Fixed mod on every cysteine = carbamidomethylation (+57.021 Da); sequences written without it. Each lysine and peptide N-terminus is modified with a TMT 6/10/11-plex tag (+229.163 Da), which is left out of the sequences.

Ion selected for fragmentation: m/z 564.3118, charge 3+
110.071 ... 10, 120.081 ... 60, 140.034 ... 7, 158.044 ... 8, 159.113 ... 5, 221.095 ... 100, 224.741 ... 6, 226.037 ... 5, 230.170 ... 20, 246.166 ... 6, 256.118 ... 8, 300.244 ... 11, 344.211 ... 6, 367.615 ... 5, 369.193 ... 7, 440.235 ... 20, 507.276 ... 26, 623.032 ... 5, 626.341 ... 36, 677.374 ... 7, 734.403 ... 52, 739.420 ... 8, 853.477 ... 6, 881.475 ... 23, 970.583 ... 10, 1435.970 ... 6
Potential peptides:
* NYLGGFALSVAHGR (0.99)
Theoretical neutral mass: 1689.9154 Da | Explained intensity: 60% | From protein: Tyrosine-protein kinase SYK (SYK, P43405) | Organism: Homo sapiens | Precursor neutral mass: 1689.914 Da
Fragment assignments:
369.19: y3
440.24: y4
626.34: y6
739.42: y7
344.21: b1
507.28: b2
677.37: b4
734.40: b5
881.48: b6
853.48: a6
110.07: imm(H)
120.08: imm(F)
230.17: cleaved tag

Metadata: The sample was sourced from Homo sapiens. The sample: material: lysate mix of HEK293, K-562, HepG2 cells and placenta; method: kinobeads pull-down, TMT labelled. Digestion: trypsin.